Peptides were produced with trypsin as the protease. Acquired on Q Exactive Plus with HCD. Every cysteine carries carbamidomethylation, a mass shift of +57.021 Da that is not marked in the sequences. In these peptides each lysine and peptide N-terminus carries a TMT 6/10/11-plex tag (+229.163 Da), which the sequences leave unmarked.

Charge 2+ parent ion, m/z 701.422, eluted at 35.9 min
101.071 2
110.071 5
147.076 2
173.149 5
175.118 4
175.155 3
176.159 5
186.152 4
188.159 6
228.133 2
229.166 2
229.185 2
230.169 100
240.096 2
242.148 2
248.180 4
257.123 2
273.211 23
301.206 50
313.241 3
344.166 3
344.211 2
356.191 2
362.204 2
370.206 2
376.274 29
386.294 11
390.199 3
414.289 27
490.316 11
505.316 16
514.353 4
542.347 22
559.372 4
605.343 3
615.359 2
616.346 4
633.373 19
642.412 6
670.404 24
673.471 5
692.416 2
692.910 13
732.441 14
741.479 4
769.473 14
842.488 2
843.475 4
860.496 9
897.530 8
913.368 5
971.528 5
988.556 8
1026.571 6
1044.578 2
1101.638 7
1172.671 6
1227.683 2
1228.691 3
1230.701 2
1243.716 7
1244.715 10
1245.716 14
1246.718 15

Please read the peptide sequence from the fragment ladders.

The precursor has m/z 701.422 and charge 2+, which gives a neutral mass of 1400.829 Da.

From a start of water plus a proton (19.018), the y ions read from the C-terminal end:
y1 376.274: +357.256 = K(+229.16)
y2 505.316: +129.042 = E
y3 633.373: +128.057 = Q
y4 732.441: +99.068 = V
y5 860.496: +128.055 = Q
y6 988.556: +128.060 = Q
y7 1101.638: +113.082 = L/I
What remains between the final y ion and the whole peptide (MH+)? 300.20 = A with the terminal +229.16

The b-ion series, read from the N-terminus, with a start of 1.007 (one proton):
b1 301.206: +300.199 = A with the terminal +229.16
b2 414.289: +113.083 = L/I
b3 542.347: +128.058 = Q
b4 670.404: +128.057 = Q
b5 769.473: +99.069 = V
b6 897.530: +128.057 = Q
b7 1026.571: +129.041 = E
Delta (MH+ - H2O - last b): 357.26 = K(+229.16)

The matched peptide reads AIQQVQEK and has a calculated mass of 1400.839 Da. Telling L from I takes more than these masses.

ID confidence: 99%
Peak assignments: immonium Q 101.071, int. QV 228.133, cleaved tag 230.169, int. IQ 242.148, int. QQ 257.123, a1 273.211, b1 301.206, int. QQV 356.191, int. IQQ 370.206, y1 376.274, a2 386.294, b2 414.289, y2 505.316, a3 514.353, b3 542.347, y3-H2O 615.359, y3-NH3 616.346, y3 633.373, a4 642.412, b4 670.404, precursor-H2O²⁺ 692.416, precursor-NH3²⁺ 692.910, y4 732.441, a5 741.479, b5 769.473, y5-H2O 842.488, y5-NH3 843.475, y5 860.496, b6 897.530, y6-NH3 971.528, y6 988.556, b7 1026.571, y7 1101.638